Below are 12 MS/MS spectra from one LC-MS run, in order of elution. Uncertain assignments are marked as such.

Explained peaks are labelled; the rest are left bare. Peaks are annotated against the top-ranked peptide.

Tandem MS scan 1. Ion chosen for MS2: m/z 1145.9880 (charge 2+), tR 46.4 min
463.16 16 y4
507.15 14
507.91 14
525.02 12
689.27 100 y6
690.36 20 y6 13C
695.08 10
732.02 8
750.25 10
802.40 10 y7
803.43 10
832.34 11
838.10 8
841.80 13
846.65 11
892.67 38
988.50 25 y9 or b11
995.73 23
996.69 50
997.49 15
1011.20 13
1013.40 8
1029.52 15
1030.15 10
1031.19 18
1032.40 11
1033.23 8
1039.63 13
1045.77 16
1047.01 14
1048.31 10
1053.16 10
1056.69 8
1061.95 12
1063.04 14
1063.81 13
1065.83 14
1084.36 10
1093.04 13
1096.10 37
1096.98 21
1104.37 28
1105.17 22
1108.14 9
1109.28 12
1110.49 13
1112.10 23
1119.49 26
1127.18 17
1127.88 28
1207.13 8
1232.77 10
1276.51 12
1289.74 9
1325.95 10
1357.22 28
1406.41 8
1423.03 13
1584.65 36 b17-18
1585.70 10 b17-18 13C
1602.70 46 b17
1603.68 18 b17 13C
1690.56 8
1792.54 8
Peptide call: SLAATAADGDDEEGDALPEGAC[+57.0215]R [60%]
Precursor neutral mass: 2289.961 Da

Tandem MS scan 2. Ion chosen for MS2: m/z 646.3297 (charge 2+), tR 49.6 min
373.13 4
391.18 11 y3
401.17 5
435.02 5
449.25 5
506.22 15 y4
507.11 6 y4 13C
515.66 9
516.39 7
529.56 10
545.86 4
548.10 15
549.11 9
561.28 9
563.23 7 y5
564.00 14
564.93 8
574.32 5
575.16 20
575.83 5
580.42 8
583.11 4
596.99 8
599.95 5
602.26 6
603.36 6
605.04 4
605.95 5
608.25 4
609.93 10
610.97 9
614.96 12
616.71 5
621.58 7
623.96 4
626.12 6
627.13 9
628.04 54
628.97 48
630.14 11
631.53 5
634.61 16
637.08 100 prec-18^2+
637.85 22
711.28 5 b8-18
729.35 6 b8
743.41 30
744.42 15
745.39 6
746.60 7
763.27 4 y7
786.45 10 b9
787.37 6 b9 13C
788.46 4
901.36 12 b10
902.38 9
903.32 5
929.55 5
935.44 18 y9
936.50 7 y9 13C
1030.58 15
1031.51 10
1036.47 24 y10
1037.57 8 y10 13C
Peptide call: AAITGDTVGDPFK [99%]
Intensity explained: 32%
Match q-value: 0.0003
Precursor neutral mass: 1290.645 Da

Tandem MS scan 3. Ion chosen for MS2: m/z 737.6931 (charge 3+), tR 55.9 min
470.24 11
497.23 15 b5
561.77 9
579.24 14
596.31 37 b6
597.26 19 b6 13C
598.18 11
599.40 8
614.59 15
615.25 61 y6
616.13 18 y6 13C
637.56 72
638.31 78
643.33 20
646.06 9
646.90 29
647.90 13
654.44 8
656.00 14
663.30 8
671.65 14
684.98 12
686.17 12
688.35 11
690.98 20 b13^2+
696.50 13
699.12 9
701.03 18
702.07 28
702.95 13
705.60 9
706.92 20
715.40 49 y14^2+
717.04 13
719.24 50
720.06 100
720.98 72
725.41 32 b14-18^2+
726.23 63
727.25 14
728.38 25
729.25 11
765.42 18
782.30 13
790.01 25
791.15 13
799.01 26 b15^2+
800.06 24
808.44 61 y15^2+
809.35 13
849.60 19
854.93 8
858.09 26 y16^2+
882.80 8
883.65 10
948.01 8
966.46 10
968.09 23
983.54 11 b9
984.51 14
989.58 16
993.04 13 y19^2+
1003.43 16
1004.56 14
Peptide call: LLGNVVWSNGPENSEPAEGNK [90%]
Intensity explained: 26%
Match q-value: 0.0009
Precursor neutral mass: 2210.057 Da

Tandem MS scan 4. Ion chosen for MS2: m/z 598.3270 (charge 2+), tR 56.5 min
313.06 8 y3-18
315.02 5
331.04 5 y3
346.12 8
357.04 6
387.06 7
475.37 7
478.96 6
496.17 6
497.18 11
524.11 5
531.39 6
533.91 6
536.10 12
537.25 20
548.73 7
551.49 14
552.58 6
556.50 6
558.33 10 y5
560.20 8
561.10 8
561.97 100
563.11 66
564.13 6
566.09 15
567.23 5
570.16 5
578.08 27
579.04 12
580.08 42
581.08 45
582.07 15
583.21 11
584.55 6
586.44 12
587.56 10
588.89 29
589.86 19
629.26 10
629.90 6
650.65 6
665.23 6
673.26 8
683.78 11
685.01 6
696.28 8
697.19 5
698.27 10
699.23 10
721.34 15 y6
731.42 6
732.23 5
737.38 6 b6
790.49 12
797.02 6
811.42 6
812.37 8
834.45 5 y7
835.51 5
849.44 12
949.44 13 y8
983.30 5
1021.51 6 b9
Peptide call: VFDIYVQGVR [90%]
Intensity explained: 9%
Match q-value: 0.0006
Precursor neutral mass: 1194.639 Da

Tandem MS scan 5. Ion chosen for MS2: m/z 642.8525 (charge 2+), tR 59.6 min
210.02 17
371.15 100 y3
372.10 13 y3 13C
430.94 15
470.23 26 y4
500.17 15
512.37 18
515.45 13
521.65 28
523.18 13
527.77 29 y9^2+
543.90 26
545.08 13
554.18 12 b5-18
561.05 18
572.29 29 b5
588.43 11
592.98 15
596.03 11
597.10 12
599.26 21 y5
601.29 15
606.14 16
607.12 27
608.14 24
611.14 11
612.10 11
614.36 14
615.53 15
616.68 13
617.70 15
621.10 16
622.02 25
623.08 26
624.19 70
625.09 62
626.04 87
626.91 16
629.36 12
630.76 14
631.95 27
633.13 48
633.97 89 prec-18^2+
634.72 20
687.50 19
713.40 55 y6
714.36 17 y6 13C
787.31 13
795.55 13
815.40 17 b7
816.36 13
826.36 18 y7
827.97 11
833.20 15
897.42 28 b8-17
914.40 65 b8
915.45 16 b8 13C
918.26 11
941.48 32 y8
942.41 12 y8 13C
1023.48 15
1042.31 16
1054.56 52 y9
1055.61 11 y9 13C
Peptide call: VMLDLNEVPVR [99%]
Intensity explained: 41%
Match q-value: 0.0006
Precursor neutral mass: 1283.690 Da

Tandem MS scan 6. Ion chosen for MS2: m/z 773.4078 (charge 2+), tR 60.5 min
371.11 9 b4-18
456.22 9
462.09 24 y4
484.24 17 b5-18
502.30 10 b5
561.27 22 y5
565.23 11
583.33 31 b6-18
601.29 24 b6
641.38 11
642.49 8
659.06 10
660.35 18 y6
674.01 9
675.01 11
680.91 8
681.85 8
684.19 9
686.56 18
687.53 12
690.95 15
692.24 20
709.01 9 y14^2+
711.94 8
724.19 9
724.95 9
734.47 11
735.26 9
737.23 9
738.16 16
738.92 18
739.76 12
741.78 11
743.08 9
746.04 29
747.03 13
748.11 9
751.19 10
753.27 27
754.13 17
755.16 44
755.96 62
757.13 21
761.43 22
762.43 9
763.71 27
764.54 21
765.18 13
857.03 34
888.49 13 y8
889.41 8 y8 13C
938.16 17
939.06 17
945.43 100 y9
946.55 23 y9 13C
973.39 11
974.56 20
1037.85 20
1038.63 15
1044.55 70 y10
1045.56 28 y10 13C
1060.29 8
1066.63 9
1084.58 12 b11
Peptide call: ETTGIVGLDVVSEAR [99%]
Intensity explained: 35%
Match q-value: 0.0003
Precursor neutral mass: 1544.801 Da

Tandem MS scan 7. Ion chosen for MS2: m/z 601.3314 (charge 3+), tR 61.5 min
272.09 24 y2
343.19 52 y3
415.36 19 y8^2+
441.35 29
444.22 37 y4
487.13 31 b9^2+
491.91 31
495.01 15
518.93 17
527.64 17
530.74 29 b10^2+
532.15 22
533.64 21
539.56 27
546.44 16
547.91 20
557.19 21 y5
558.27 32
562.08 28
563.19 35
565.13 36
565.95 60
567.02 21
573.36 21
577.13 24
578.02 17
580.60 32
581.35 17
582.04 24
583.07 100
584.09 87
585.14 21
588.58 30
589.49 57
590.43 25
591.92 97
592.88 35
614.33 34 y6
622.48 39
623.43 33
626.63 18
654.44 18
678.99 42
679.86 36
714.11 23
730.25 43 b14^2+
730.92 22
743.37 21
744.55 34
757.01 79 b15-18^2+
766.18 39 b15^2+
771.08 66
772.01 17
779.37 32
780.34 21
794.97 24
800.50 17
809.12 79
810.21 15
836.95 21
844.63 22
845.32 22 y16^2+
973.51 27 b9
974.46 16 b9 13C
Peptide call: LLAAQEYAISQGLTAPR [99%]
Intensity explained: 23%
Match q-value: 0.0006
Precursor neutral mass: 1800.972 Da

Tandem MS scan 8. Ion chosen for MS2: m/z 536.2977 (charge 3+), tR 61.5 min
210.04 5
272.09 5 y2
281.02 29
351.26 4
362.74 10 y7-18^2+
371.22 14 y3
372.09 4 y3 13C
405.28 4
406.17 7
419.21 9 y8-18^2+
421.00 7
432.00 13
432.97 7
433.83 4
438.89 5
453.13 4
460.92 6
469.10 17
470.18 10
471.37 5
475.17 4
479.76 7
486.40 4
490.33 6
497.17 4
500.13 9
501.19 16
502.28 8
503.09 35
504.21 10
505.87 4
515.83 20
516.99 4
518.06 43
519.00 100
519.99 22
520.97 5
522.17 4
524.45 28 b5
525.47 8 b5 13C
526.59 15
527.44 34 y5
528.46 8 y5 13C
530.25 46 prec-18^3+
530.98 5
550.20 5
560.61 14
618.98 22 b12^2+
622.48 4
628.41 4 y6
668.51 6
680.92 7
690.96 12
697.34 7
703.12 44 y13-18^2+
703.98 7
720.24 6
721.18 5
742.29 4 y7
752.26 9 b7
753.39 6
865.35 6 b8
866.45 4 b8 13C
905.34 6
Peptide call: SPPIEEVINTGVVPR [90%]; alternatively SPPIEEVIQSGVVPR [10%]
The fragments do not clearly separate these candidates.
Intensity explained: 33%
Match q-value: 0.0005
Precursor neutral mass: 1605.871 Da

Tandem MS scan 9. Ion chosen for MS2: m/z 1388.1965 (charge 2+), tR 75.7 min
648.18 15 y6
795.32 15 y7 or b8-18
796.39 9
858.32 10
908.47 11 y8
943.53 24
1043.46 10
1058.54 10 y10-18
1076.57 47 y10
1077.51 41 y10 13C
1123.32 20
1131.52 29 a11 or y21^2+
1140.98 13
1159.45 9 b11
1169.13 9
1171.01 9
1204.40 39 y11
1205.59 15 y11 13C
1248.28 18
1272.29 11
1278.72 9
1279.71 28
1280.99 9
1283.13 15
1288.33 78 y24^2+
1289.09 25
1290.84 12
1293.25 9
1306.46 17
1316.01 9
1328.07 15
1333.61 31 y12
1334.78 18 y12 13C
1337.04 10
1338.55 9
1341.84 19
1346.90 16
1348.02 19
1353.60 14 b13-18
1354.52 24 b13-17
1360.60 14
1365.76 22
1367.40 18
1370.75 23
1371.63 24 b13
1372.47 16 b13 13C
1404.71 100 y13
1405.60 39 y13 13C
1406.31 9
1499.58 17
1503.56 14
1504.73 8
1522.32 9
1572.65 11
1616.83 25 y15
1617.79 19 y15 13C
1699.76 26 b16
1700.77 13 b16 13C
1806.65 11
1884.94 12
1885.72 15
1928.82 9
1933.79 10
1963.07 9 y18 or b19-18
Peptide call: SLPTDPTTTNMLVAEQPAIFTGSEVR [90%]
Intensity explained: 55%
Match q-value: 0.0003
Precursor neutral mass: 2774.378 Da

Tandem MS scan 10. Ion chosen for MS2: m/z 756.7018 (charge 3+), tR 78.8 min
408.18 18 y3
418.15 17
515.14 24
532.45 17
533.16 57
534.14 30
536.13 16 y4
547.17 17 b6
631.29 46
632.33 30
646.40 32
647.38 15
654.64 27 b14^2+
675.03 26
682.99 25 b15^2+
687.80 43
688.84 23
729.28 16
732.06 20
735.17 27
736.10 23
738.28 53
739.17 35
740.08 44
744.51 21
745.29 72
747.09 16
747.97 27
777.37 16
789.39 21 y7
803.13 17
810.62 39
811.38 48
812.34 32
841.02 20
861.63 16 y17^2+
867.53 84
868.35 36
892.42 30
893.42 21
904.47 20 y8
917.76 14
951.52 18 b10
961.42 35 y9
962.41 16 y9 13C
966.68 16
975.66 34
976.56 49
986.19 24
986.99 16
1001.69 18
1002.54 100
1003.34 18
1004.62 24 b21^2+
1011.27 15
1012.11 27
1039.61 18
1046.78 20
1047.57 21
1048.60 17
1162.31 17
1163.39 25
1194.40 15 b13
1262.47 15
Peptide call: TAFGAVFDAADAGLGDGPVQFNK [90%]
Intensity explained: 15%
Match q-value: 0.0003
Precursor neutral mass: 2267.084 Da

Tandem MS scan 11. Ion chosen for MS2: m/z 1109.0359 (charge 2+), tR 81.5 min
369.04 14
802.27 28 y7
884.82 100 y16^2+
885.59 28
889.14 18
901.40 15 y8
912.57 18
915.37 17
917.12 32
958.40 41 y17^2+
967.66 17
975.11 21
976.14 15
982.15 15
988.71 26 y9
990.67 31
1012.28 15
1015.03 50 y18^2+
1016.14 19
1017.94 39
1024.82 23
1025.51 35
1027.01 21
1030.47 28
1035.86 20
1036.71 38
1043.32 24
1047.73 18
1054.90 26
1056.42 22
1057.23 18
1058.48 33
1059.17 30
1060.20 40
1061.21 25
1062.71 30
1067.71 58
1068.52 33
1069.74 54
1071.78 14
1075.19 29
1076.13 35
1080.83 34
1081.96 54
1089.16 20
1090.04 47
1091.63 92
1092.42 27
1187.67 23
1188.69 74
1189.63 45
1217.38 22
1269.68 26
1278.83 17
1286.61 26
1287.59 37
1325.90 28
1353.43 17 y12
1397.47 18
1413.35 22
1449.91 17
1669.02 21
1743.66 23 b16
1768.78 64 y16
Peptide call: STLFPNFGSMFSVAEQQQAK [90%]
Intensity explained: 19%
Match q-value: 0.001
Precursor neutral mass: 2216.057 Da

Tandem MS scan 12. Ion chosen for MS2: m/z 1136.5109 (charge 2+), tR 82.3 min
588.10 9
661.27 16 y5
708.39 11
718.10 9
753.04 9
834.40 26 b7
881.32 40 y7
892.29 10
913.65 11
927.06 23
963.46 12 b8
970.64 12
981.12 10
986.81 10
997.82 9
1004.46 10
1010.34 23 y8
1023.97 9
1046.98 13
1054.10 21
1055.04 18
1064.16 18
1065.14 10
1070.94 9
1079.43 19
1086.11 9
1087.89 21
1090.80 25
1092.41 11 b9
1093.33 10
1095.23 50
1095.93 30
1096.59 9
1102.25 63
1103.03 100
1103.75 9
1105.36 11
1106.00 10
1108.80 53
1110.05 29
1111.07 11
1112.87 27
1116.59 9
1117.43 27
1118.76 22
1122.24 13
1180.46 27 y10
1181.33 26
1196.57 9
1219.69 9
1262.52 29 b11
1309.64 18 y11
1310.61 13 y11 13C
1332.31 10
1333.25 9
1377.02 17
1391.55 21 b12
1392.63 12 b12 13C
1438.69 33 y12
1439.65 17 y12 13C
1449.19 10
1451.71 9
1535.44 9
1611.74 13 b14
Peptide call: GYELEEIEEGIEGYDELER [90%]
Intensity explained: 26%
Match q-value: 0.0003
Precursor neutral mass: 2271.007 Da

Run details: Enzyme used for proteolysis: trypsin. The fragmentation method was CID. Expect fragment mass errors of up to 0.5 m/z.